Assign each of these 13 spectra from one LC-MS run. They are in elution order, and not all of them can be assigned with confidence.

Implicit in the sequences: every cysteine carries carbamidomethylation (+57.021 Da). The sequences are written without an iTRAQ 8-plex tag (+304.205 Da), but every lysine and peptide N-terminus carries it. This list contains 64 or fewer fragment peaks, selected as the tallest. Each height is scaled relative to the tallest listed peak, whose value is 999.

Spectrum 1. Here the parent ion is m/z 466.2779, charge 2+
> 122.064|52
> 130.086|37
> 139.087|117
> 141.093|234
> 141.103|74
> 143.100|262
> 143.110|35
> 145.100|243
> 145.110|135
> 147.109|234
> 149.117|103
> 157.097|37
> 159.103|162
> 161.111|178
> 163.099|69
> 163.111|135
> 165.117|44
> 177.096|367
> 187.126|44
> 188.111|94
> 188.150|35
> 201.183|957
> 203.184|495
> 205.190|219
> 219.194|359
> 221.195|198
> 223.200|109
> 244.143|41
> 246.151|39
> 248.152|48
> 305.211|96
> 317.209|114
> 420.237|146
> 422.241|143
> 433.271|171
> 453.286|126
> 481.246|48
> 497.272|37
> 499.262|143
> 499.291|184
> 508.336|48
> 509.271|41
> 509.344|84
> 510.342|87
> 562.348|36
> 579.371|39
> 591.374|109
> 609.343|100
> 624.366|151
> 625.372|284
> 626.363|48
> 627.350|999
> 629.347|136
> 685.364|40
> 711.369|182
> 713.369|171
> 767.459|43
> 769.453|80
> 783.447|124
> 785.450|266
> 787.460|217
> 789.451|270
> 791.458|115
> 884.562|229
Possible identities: not identified

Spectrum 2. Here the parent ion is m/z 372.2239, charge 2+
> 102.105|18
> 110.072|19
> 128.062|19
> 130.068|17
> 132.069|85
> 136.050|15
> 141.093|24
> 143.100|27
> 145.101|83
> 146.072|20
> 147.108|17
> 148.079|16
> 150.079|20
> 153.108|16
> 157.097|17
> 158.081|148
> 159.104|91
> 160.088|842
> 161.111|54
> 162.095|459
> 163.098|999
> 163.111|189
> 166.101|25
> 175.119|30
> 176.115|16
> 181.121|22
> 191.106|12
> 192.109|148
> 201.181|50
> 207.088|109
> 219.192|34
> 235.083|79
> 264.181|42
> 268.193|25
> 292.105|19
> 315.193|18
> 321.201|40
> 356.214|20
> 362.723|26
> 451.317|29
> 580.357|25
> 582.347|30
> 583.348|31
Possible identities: unassigned

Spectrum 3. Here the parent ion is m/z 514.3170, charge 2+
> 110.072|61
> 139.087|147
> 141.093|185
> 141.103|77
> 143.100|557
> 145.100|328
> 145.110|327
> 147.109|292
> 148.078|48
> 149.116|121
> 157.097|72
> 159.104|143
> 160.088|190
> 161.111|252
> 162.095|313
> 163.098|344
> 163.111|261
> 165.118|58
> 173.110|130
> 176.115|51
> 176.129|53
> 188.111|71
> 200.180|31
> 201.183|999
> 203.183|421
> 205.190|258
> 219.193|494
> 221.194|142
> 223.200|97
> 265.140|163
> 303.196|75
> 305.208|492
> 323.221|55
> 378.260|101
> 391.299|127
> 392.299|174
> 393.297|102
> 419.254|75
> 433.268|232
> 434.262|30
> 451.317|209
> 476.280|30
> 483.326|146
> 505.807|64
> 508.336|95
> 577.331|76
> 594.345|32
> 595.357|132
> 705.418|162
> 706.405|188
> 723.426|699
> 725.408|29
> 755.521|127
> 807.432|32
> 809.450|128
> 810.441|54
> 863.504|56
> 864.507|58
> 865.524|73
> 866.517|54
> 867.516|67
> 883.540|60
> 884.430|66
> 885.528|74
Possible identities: no reliable match

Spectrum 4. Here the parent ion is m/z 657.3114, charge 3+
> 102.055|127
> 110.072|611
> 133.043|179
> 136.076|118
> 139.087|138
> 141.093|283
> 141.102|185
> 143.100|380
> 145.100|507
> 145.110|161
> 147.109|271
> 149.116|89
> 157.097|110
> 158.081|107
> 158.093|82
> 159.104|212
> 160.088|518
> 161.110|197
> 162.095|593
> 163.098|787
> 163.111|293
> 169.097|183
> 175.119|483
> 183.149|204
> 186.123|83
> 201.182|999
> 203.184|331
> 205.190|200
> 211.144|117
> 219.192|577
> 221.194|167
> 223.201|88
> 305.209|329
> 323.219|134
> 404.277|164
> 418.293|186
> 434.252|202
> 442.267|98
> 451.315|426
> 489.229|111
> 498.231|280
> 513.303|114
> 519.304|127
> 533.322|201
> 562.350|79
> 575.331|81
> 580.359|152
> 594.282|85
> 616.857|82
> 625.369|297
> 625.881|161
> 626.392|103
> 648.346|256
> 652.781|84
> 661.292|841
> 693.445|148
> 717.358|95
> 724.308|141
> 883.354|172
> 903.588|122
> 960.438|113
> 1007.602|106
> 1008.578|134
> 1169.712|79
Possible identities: unknown

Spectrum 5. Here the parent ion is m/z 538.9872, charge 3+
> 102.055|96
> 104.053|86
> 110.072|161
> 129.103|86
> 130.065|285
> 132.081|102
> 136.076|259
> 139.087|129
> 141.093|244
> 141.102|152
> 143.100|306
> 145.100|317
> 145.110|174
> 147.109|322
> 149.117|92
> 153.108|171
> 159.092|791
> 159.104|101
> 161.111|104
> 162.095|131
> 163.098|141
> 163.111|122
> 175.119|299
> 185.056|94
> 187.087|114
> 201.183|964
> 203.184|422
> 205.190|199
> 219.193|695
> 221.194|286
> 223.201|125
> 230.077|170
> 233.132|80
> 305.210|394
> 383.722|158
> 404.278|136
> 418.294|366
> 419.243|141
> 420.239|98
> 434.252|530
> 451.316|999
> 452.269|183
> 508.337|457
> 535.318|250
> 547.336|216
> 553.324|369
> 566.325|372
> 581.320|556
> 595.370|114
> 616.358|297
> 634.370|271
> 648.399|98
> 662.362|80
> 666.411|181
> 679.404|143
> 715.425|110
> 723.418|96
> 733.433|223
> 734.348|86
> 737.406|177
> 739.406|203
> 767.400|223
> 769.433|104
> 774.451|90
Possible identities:
1. IESVLSSSGK, probability 98%
Matched peaks: 102.06 -> Imm-E | 305.21 -> tag ion | 418.29 -> b1 | 451.32 -> y1 | 508.34 -> y2 | 547.34 -> b2 | 595.37 -> y3 | 616.36 -> b3-H2O | 634.37 -> b3 | 715.43 -> b4-H2O | 733.43 -> b4 | 769.43 -> y5

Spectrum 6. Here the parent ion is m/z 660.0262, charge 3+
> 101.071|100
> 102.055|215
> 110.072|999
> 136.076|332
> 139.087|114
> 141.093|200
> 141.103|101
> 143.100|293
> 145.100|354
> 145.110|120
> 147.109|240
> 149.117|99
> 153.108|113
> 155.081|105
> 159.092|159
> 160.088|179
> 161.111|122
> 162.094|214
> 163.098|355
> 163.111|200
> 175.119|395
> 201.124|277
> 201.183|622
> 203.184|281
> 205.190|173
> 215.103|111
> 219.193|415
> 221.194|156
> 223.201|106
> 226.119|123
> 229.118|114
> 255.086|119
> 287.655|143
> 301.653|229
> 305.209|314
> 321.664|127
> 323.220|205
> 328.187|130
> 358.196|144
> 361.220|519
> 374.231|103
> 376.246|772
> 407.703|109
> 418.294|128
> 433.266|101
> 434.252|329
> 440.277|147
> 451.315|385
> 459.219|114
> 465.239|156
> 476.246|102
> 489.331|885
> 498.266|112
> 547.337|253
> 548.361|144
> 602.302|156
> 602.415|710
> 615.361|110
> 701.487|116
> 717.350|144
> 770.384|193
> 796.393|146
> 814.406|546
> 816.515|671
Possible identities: no confident match

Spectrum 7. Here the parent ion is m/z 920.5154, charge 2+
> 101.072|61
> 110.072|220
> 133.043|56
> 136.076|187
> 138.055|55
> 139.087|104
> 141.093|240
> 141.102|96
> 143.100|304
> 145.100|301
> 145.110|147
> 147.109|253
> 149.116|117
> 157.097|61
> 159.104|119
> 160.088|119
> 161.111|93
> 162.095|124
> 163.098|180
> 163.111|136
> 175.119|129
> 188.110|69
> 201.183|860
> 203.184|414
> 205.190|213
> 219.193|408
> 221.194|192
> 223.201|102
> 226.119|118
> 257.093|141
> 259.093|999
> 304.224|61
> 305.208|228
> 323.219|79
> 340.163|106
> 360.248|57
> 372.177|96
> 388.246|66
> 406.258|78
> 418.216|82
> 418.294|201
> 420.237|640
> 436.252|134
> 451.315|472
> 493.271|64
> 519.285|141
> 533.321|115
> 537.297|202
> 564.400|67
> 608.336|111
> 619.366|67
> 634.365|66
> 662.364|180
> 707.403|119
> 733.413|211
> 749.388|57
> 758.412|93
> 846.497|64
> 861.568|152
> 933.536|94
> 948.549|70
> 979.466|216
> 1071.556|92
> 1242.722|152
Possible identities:
1. DIEAMDPSILK, probability 90%
Matched peaks: 420.24 -> b1 | 451.32 -> y1 | 533.32 -> b2 | 564.40 -> y2 | 634.37 -> a3 | 662.36 -> b3 | 861.57 -> y5 | 979.47 -> b6

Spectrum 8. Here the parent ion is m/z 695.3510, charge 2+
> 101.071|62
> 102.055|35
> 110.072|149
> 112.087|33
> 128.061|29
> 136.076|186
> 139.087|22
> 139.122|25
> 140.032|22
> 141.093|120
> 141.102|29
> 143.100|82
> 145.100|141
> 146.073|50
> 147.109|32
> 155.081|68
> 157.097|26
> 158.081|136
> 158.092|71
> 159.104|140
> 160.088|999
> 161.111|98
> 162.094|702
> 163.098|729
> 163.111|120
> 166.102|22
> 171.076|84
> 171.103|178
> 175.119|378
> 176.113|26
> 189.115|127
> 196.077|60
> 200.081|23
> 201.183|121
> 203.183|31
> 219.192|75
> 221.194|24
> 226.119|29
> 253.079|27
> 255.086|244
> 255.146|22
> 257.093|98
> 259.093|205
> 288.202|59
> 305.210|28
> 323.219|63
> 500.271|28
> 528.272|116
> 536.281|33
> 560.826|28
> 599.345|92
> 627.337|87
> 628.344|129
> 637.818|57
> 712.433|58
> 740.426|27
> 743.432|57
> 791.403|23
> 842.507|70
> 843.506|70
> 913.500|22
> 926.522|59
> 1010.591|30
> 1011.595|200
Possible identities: no peptide assigned

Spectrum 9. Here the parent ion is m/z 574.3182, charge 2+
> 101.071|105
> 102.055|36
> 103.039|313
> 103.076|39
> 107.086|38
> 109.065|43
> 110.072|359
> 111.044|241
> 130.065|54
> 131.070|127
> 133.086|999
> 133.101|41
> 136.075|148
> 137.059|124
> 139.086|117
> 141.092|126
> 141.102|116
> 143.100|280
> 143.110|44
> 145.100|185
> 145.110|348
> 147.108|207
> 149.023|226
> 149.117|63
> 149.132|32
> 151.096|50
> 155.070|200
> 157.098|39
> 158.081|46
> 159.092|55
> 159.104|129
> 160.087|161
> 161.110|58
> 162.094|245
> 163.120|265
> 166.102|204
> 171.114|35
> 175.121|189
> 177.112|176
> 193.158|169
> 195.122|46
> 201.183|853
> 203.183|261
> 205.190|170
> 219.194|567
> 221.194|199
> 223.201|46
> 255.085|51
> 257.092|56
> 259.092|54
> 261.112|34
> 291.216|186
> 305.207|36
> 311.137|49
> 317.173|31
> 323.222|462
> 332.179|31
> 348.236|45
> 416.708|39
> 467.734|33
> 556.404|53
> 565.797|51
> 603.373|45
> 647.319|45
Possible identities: unassigned

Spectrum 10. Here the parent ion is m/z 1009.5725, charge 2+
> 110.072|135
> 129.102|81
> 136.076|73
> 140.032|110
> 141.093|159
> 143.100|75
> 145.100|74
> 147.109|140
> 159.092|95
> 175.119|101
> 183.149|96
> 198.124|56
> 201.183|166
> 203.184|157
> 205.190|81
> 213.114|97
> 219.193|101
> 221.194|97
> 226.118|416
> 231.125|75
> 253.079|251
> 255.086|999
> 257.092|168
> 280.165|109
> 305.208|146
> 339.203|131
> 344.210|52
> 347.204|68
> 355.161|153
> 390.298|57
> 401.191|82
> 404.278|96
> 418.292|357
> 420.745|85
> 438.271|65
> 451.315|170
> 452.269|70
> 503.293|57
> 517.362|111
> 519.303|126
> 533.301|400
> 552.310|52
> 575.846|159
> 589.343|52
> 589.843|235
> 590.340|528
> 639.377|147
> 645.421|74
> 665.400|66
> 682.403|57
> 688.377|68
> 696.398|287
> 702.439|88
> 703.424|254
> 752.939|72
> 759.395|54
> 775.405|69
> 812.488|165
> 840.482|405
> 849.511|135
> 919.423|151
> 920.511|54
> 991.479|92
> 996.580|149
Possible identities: not identified

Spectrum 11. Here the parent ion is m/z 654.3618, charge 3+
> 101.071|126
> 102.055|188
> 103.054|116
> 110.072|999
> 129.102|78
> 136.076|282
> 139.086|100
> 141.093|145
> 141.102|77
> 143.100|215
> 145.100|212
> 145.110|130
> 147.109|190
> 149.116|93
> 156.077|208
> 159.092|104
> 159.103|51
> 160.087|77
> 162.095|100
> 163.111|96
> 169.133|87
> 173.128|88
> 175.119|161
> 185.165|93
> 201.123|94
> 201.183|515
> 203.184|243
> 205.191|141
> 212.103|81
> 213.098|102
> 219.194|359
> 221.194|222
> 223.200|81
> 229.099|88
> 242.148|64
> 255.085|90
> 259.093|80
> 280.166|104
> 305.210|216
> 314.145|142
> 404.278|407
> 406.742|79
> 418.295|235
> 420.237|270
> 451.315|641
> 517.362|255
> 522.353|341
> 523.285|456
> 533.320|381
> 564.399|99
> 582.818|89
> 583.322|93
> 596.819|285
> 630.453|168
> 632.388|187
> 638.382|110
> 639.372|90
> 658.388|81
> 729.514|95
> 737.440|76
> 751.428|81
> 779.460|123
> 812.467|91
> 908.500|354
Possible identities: no reliable match

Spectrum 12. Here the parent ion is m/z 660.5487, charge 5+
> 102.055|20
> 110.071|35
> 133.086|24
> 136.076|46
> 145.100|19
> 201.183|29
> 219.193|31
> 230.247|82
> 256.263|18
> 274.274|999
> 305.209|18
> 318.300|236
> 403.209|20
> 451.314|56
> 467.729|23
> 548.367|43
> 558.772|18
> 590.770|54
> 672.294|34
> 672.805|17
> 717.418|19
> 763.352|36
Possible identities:
1. RM(ox)PCAEDYLSVVLNQLCVLHEK, probability 60%
Matched peaks: 102.06 -> Imm-E | 110.07 -> Imm-H | 136.08 -> Imm-Y | 451.31 -> y1 | 590.77 -> b7 2+ | 672.29 -> b8 2+ | 717.42 -> y3 | 763.35 -> b10-H2O 2+

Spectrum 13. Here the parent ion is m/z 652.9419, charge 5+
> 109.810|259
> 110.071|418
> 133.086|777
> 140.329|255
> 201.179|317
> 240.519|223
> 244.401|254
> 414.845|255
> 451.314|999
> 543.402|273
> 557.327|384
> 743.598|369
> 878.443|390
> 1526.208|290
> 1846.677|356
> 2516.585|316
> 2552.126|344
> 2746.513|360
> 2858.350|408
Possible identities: not identified

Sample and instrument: Taxon: Homo sapiens. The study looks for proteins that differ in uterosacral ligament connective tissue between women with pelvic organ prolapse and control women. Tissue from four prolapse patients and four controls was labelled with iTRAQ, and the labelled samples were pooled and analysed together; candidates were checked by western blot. The sample: material: uterosacral ligament connective tissue. The digestion used trypsin. The mass spectrometer was Q Exactive.